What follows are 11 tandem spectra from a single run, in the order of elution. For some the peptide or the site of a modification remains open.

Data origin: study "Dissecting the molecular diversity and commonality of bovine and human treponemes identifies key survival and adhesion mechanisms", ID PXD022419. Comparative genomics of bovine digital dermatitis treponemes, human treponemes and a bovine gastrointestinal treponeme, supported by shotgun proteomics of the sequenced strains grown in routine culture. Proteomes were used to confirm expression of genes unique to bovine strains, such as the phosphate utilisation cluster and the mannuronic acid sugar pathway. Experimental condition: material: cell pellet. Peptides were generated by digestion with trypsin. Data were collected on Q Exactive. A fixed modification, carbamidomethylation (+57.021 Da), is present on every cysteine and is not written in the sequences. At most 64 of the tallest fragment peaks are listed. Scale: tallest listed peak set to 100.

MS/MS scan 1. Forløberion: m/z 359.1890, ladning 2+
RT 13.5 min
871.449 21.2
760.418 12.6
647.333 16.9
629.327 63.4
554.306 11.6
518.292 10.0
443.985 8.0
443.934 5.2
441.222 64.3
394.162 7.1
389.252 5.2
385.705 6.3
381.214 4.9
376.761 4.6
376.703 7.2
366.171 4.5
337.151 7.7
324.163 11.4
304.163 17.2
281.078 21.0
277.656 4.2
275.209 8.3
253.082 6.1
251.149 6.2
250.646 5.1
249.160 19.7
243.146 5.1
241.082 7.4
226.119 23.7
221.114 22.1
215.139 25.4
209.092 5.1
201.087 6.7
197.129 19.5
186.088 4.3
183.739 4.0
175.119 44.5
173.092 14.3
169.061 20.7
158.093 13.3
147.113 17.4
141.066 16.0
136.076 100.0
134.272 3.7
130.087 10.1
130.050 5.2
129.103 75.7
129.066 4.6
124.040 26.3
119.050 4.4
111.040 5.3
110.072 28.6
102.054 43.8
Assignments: none made
Possible peptides: no confident match

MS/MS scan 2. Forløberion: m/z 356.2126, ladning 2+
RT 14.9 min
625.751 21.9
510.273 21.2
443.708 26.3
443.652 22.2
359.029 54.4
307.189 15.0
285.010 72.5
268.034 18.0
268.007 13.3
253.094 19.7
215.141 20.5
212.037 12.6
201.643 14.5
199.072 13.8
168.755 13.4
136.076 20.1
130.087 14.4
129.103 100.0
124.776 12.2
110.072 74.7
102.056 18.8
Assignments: none made
Possible peptides: not identified

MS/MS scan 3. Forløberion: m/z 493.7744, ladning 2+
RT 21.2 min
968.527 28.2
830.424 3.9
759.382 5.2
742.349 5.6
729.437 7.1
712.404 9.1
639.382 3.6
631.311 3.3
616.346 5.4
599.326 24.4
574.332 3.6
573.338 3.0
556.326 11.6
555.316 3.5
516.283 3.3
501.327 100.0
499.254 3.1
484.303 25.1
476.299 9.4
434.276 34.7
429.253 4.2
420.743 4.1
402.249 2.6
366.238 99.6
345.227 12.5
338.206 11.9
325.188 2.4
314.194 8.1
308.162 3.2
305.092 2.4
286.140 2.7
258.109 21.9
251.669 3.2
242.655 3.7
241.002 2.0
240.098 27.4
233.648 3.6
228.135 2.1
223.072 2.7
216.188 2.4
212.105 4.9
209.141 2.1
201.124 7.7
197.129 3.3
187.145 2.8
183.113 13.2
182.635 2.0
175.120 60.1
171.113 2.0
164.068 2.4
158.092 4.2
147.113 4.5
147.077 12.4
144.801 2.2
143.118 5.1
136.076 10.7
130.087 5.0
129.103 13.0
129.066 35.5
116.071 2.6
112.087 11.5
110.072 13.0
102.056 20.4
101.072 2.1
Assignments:
175.120	y(1) +R
501.327	y(4) +GIR
729.437	y(6) +ID
429.253	y(7)^2+ +Q
258.109	b(2) +EQ
158.092	y(1)-NH3
314.194	y(2)-NH3
484.303	y(4)-NH3
242.655	y(4)-NH3^2+
599.326	y(5)-NH3
420.743	y(7)-NH3^2+
240.098	b(2)-H2O
102.056	a(1)
143.118	internal GI-CO
171.113	internal GI
286.140	internal IDG
101.072	immonium Q
112.087	immonium R-NH3
Possible peptides:
* EQIDGIRR | 90%
Chemical formula: C40H71N15O14
Intensity explained: 44%
Order not shown by the fragments: I3-D4, G5-R7

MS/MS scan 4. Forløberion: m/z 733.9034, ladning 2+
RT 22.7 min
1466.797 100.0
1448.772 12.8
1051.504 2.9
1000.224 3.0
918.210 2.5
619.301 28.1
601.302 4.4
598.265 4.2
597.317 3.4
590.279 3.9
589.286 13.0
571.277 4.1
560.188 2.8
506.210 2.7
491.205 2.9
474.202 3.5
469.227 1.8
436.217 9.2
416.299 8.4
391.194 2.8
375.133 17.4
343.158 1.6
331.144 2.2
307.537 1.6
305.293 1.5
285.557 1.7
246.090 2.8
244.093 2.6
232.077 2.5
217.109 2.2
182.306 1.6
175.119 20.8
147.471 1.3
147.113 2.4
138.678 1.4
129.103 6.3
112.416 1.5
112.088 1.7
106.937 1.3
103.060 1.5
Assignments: none made
Possible peptides: none found

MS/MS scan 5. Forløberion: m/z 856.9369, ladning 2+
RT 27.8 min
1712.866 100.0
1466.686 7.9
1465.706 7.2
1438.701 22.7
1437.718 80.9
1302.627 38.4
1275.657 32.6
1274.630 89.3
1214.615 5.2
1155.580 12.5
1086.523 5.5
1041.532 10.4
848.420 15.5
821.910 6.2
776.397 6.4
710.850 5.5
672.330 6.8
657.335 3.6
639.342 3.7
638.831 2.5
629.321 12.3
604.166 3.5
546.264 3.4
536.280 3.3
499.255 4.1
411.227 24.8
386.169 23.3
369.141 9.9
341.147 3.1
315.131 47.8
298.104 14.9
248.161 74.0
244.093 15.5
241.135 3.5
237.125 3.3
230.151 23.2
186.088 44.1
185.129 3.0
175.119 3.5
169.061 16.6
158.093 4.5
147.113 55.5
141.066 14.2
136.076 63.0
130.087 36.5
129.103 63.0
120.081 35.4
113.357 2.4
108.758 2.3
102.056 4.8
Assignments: none made
Possible peptides: no reliable match

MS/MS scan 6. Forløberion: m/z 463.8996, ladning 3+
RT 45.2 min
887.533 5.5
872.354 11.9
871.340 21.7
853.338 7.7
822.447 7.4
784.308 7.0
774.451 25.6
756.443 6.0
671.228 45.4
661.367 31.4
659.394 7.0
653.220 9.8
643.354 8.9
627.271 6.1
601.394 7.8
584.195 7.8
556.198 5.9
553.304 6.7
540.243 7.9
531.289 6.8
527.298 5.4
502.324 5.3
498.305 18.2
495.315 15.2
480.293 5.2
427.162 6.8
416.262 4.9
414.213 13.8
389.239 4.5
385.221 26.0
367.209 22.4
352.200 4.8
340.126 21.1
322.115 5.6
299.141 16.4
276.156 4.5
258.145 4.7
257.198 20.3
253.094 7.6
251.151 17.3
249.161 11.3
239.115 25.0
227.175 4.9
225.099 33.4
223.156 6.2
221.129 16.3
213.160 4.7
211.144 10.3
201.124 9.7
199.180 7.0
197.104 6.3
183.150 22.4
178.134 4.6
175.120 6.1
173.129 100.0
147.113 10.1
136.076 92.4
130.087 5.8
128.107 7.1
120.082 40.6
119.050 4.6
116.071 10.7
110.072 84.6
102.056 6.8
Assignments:
175.120	y(1) +R
416.262	y(3) +QI
531.289	y(4) +D
822.447	y(6) +YK
221.129	a(2)
120.082	immonium F
136.076	immonium Y
Possible peptides:
* TFGDFYKDQIR | 75%
Likely also present: SLSHDSEDPLLYLHTK, charge 4, m/z 464.49; its peaks: y(1) 147.113, b(2) 201.124, y(3) 385.221, y(4) 498.305, b(5) 540.243, b(6) 627.271, y(5) 661.367, y(6) 774.451, b(8) 871.340, y(7) 887.533

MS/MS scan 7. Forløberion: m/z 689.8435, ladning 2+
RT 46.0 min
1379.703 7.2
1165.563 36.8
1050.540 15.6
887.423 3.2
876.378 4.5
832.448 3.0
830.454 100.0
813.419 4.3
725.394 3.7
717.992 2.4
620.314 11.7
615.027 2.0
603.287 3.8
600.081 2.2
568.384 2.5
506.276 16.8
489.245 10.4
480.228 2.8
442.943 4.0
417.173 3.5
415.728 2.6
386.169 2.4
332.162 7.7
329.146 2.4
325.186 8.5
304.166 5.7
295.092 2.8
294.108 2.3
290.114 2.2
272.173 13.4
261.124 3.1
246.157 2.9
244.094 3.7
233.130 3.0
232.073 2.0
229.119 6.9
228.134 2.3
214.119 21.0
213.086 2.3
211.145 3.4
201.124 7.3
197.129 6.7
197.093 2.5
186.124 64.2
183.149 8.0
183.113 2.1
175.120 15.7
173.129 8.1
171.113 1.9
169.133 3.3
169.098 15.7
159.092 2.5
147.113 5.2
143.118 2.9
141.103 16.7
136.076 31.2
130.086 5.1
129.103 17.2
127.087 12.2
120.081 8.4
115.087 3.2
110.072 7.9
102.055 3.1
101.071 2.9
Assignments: none made
Possible peptides: unknown

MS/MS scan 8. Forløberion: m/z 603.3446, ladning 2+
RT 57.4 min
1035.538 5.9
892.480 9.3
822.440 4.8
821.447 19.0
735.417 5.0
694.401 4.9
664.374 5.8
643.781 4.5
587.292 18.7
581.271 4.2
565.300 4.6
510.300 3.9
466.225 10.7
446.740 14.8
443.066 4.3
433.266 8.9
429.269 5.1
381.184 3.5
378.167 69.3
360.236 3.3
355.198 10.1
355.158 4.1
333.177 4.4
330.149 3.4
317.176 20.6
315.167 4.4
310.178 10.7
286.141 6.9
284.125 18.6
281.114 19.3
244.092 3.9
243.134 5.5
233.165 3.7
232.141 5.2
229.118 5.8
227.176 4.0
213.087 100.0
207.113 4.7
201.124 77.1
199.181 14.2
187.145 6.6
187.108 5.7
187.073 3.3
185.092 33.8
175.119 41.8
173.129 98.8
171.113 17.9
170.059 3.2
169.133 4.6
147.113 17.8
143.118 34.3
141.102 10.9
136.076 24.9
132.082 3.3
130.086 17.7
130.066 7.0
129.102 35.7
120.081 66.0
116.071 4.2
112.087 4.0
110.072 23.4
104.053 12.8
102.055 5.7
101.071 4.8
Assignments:
147.113	y(1) +K
310.178	y(2) +Y
510.300	y(4) +SL
892.480	y(8)
446.740	y(8)^2+
201.124	b(2) +SI
129.102	y(1)-H2O
130.086	y(1)-NH3
173.129	a(2)
284.125	internal PDA
286.141	internal DAV
136.076	immonium Y
Possible peptides:
* SIIPDAVSLYK | 55%

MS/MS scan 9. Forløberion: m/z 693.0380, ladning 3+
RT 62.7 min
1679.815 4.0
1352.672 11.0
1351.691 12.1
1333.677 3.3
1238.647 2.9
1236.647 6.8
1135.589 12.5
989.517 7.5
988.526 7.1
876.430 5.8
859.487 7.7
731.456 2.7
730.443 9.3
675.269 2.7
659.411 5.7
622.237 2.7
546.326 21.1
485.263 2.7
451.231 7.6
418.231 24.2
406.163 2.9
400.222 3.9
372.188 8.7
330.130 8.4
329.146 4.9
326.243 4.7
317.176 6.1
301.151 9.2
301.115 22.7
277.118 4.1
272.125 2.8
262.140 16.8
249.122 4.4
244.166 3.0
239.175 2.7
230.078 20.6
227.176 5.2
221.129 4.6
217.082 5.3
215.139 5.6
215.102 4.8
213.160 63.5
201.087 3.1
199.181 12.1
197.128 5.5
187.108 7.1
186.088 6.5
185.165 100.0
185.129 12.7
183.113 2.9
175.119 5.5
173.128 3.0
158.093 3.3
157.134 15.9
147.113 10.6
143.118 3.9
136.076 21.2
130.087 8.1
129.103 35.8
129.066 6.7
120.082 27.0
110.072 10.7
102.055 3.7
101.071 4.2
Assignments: none made
Possible peptides: no peptide assigned

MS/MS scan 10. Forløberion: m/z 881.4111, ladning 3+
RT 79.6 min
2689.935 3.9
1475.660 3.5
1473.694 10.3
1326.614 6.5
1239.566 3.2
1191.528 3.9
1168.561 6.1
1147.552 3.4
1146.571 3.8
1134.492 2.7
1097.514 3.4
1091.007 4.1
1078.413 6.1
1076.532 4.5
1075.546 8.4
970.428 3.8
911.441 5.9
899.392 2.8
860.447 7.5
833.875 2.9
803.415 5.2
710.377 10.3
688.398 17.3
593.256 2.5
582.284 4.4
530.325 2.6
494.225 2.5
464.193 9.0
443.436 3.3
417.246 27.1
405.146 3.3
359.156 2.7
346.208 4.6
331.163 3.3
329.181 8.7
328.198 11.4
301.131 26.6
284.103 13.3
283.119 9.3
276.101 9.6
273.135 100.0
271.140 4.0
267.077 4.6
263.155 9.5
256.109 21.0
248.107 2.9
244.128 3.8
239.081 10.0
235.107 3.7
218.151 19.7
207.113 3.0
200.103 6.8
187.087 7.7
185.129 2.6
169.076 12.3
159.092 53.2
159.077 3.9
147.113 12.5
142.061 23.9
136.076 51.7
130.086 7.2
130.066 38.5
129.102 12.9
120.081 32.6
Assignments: none made
Possible peptides: no reliable match

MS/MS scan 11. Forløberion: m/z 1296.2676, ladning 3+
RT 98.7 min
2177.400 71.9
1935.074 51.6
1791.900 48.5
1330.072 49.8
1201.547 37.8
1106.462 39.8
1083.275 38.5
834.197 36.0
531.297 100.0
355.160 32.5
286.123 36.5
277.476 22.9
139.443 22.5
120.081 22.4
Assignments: none made
Possible peptides: no peptide assigned